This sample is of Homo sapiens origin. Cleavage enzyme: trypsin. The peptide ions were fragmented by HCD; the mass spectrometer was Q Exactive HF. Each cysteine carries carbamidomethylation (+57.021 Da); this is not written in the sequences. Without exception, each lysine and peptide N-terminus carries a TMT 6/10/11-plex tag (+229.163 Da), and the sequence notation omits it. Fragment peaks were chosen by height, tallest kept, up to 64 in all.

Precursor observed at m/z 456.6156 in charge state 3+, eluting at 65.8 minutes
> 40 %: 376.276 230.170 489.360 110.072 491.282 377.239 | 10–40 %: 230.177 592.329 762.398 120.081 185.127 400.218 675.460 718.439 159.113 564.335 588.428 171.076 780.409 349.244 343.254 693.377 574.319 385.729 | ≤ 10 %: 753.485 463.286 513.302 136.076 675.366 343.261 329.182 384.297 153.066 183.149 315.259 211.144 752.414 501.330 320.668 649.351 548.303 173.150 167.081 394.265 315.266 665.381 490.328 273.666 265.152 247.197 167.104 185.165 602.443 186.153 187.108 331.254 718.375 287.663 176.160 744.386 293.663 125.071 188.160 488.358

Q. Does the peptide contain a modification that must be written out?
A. Modifications to report: none.

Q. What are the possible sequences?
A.
#1 FNTTSVIK 0.99

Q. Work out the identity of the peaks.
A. imm(F) 120.081; internal-SV-CO 159.113; internal-SV 187.108; intact tag 230.170; a1 349.244; y1 376.276; b1 377.239; a2 463.286; y2 489.360; b2 491.282; a3 564.335; b3-H2O 574.319; y3 588.428; b3 592.329; a4 665.381; b4-H2O 675.366; y4 675.460; b4 693.377; a5 752.414; b5-H2O 762.398; b5 780.409

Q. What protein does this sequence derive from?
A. 116 kDa U5 small nuclear ribonucleoprotein component (EFTUD2, Q15029), residues 582 to 589.